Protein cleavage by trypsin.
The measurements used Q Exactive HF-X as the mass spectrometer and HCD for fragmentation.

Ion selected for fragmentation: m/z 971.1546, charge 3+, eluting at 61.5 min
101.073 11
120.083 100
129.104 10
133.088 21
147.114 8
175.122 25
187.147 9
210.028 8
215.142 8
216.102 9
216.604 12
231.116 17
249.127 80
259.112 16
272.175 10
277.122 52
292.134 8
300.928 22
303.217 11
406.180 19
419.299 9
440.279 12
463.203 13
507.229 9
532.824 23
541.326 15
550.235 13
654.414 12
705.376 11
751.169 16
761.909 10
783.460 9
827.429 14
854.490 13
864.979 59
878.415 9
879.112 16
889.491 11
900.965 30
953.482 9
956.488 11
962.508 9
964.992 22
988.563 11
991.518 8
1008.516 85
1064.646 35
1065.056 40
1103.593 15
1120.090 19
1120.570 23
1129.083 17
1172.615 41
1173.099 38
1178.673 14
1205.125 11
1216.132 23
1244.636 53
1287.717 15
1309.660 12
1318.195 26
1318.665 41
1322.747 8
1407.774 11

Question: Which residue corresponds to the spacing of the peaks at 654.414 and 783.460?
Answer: Here the gap is 129.046, a match for glutamate (E) with its residue mass of 129.043.

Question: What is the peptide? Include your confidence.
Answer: EFFGSSQLSQFMDQTNPLAELTHKR (firm)

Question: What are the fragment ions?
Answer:
mz,ion
101.073,immonium Q
120.083,immonium F
175.122,y1
216.102,internal-SQ
249.127,a2
259.112,b2-H2O
277.122,b2
292.134,internal-FGS
303.217,y2
406.180,b3-H2O
440.279,y3
463.203,b4-H2O
532.824,y9++
541.326,y4
550.235,b5-H2O
654.414,y5
761.909,y13++
783.460,y6
827.429,y14++
854.490,y7
878.415,b8-H2O
879.112,y23+++
900.965,y15++
956.488,y16-NH3++
964.992,y16++
1008.516,y17++
1064.646,y9
1065.056,y18++
1120.090,y19-H2O++
1120.570,y19-NH3++
1129.083,y19++
1172.615,y20++
1178.673,y10
1216.132,y21++
1244.636,y22++
1309.660,y23-NH3++
1407.774,y12
Another precursor seems to contribute: TIPSGSLALDVALGVGGYPR [z=2] - b2 215.142, y2 272.175, y7 705.376, y10 988.563, y11 1103.593, y13 1287.717